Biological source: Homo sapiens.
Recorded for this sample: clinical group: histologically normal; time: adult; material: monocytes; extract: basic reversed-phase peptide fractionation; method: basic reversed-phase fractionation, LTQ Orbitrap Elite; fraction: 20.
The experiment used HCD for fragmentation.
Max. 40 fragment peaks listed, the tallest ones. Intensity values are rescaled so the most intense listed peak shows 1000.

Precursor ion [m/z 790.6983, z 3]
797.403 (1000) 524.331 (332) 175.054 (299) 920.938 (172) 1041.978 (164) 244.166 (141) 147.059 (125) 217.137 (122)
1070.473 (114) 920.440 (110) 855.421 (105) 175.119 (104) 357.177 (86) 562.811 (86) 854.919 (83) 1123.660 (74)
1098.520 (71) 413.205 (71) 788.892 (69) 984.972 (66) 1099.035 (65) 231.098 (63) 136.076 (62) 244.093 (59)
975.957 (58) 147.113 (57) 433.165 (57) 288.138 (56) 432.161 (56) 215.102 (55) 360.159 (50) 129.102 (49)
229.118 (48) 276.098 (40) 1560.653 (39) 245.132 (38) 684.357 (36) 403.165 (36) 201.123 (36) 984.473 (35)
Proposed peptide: (+43.01)-MLDQMDPEQDREISDHVLR - near certain, 99%
Molecular formula: C96H156N30O36S2
Precursor error: -0.4 ppm
Share of listed intensity explained: 74%
Protein match: DNA replication licensing factor MCM3 (MCM3, P25205)
Organism: Homo sapiens
Observed mass: 2369.073 Da
Order not fixed by the main ion series: P7-E8, Q9-D10, R11-D15, H16-L18
Fragment assignments: 175.119 y1 +R | 524.331 y4 +HVL | 562.811 y9++ | 684.357 y11++ +QD | 797.403 y13++ +PE | 854.919 y14++ +D | 920.440 y15++ +M | 984.473 y16++ +Q | 1041.978 y17++ +D | 1098.520 y18++ +L | 175.054 b1 +(+43.01)-M | 288.138 b2 +L | 403.165 b3 +D | 788.892 y13-NH3++ | 975.957 y16-NH3++ | 147.059 a1 | 201.123 IS internal | 229.118 LD internal | 244.093 DQ internal | 357.177 LDQ internal | 855.421 y14++ isotope | 920.938 y15++ isotope | 984.972 y16++ isotope